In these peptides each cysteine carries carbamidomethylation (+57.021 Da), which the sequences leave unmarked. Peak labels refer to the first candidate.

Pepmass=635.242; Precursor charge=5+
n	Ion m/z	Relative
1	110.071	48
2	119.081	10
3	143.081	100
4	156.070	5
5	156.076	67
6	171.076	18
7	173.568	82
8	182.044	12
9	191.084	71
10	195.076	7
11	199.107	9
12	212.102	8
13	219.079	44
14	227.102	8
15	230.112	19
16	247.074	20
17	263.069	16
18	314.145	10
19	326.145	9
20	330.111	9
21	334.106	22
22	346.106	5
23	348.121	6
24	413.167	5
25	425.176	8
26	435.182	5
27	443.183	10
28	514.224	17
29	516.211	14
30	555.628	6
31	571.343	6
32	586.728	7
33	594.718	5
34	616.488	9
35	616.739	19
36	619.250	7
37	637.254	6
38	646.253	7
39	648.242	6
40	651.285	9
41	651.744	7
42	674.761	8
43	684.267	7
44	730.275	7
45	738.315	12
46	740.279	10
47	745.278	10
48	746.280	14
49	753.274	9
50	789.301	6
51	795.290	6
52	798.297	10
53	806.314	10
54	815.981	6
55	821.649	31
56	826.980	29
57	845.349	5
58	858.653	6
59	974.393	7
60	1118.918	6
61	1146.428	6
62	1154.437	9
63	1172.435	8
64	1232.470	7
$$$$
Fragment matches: none made
Best hit: no reliable match
Observed mass: 3171.174 Da

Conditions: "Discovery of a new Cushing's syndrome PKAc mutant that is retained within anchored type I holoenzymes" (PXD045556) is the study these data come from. Species in the dataset: Escherichia coli and Homo sapiens. Recorded for this sample: material: purified recombinant PKA catalytic subunit; genotype: PKAc W196G; method: nano-LC C18, Orbitrap Fusion, HCD DDA.